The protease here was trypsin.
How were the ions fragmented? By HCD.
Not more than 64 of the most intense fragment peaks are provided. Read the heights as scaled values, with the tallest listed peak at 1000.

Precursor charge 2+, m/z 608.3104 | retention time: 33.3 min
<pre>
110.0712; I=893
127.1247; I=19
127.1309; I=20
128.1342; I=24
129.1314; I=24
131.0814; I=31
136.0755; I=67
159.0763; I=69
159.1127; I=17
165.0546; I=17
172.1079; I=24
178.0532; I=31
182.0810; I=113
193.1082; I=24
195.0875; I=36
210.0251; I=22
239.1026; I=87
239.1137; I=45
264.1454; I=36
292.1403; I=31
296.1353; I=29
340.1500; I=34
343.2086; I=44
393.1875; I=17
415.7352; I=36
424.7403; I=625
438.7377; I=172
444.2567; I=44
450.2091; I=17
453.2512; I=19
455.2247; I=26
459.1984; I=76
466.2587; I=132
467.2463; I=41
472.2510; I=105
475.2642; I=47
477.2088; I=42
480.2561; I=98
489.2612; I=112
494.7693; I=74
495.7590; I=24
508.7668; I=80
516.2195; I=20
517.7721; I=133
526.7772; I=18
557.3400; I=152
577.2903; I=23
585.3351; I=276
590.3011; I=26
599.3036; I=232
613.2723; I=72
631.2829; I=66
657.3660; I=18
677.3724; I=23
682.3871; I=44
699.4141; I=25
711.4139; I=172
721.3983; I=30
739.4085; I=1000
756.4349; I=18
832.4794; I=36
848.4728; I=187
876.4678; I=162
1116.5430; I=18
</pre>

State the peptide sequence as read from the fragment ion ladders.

At charge 2+, a precursor m/z of 608.3104 gives a neutral mass of 1214.606 Da.

y series (read from the C-terminus; start 19.018, water plus a proton):
y1 182.0810: +163.0632 = Y
y2 239.1026: +57.0216 = G
y3 340.1500: +101.0474 = T
y4 477.2088: +137.0588 = H
y6 631.2829: +154.0741 = possibly G + P
y ion 1116.5430: +485.2601 = unidentified residues
Last y -> MH+ (whole peptide): 99.07 = V

b series (read from the N-terminus; start 1.007, a proton):
b ion 343.2086: +342.2013 = unidentified residues
b ion 472.2510: +129.0424 = E
b ion 585.3351: +113.0841 = L/I
b ion 682.3871: +97.0520 = P
b ion 739.4085: +57.0214 = G
b ion 876.4678: +137.0593 = H
How far from the last b ion to MH+ minus water? 321.14 = unidentified residues

Joining the ladders at b 343.2086 and y 1116.5430: 243.13 = possibly D + K, or R + S

That gives V{243.13}ELPGHTGY; these steps do not settle the rest. I and L are not distinguished.

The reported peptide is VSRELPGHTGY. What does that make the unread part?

The gap of 243.13 is SR, calculated 243.133.
The peptide's calculated mass is 1214.604 Da.

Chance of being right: 99%
Assignments: 182.0810: y1; 239.1026: y2; 340.1500: y3; 477.2088: y4; 631.2829: y6; 1116.5430: y10; 343.2086: b3; 472.2510: b4; 585.3351: b5; 682.3871: b6; 739.4085: b7; 876.4678: b8; 438.7377: b8^2; 489.2612: b9^2; 517.7721: b10^2; 459.1984: y4-H2O; 516.2195: y5-H2O; 613.2723: y6-H2O; 455.2247: b4-NH3; 721.3983: b7-H2O; 480.2561: b9-H2O^2; 508.7668: b10-H2O^2; 159.1127: a2; 444.2567: a4; 557.3400: a5; 711.4139: a7; 848.4728: a8; 599.3036: precursor-H2O^2; 131.0814: int(TG-CO); 159.0763: int(TG); 195.0875: int(GH); 239.1137: int(HT); 292.1403: int(PGH); 296.1353: int(GHT); 393.1875: int(PGHT); 450.2091: int(PGHTG); 110.0712: immonium H; 136.0755: immonium Y